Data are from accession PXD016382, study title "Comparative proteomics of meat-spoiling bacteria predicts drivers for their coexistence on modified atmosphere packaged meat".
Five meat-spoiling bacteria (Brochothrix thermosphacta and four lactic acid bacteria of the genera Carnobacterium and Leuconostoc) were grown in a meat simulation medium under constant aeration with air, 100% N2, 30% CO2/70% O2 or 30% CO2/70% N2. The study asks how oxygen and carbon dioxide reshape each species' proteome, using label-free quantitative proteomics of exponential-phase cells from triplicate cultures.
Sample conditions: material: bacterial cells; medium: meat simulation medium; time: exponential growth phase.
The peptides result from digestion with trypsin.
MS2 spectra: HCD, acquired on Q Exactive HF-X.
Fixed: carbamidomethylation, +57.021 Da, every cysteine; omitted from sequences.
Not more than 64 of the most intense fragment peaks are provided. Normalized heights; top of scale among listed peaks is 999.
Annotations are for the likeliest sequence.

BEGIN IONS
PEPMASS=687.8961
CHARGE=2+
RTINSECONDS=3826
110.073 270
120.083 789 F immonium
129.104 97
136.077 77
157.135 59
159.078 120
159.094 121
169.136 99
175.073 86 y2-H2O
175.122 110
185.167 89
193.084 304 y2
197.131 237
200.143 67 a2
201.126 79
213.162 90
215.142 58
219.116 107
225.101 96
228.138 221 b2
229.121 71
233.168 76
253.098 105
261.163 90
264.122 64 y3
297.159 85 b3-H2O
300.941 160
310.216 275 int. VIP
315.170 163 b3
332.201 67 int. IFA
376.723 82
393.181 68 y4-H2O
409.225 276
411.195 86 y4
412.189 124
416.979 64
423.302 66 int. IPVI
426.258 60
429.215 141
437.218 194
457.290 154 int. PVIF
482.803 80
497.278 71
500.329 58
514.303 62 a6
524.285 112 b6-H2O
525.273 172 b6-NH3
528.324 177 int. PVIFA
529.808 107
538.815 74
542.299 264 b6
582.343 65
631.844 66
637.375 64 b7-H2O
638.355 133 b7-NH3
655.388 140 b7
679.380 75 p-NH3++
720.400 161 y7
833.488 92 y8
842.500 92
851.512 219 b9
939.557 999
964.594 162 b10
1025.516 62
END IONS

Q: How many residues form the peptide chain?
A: It has 14 residues.

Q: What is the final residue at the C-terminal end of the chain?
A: Serine (S)

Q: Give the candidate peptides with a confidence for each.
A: INSAGVIPVIFASS 99%

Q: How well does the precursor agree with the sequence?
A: The mass error is +16.1 ppm, as the calculated m/z is 687.8850.

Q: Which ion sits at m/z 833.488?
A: Peak m/z 833.488 -> y8: the last 8 residues (IPVIFASS), charge 1+.

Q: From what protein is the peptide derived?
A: Protein translocase subunit SecY (secY, A0AAW9JRQ6, Carnobacterium maltaromaticum), residues 262 to 275.